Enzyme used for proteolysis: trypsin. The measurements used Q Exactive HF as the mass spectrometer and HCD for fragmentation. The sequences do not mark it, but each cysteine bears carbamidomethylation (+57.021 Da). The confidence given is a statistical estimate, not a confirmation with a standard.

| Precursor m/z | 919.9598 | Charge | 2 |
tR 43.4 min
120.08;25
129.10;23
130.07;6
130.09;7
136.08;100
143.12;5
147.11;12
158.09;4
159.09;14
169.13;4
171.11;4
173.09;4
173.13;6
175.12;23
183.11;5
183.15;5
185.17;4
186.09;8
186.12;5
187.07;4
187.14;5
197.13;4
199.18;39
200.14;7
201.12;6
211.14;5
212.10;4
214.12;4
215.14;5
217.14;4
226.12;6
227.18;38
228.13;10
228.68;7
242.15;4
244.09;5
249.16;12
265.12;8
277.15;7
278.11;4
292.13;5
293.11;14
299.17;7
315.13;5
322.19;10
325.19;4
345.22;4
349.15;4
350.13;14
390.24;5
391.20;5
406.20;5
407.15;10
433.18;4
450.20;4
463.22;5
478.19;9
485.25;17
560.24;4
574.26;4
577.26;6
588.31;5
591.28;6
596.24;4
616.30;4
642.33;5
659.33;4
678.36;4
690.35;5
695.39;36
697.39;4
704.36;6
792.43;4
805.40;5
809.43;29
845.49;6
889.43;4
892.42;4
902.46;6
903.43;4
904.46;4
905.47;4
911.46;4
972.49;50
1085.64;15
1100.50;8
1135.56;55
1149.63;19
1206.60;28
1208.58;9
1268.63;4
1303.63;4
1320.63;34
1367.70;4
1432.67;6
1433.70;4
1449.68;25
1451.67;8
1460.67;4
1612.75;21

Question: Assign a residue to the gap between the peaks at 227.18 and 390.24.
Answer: The distance between the peaks is 163.06, which fits the residue mass of tyrosine (Y), 163.06.

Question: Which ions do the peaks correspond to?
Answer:
m/z 175.12: y(1) +R
m/z 322.19: y(2) +F
m/z 485.25: y(3) +Y
m/z 695.39: y(5) +PI
m/z 809.43: y(6) +N
m/z 972.49: y(7) +Y
m/z 1135.56: y(8) +Y
m/z 1206.60: y(9) +A
m/z 1320.63: y(10) +N
m/z 1449.68: y(11) +E
m/z 1612.75: y(12) +Y
m/z 227.18: b(2) +IL
m/z 390.24: b(3) +Y
m/z 704.36: b(6) +ENA
m/z 158.09: y(1)-NH3
m/z 678.36: y(5)-NH3
m/z 616.30: b(5)-NH3
m/z 199.18: a(2)
m/z 183.15: int PI-CO
m/z 186.09: int NA
m/z 211.14: int PI
m/z 212.10: int NP
m/z 244.09: int EN
m/z 249.16: int LY-CO
m/z 265.12: int YE-CO
m/z 277.15: int LY
m/z 278.11: int YN
m/z 293.11: int YE
m/z 315.13: int ENA
m/z 325.19: int NPI
m/z 349.15: int NAY
m/z 478.19: int YENA
m/z 120.08: imm F
m/z 136.08: imm Y

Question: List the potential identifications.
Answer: ILYENAYYNPIYFR [almost certain]

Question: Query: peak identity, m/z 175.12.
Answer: m/z 175.12 corresponds to y(1), i.e. the last residue (R), charge 1+.

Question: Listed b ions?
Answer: b2, b3 and b6.

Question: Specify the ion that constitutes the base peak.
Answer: The signal at m/z 136.08 corresponds to imm Y, namely the immonium ion of tyrosine.

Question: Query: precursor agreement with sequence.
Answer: The m/z calculates to 919.9592, so the error is +0.6 ppm.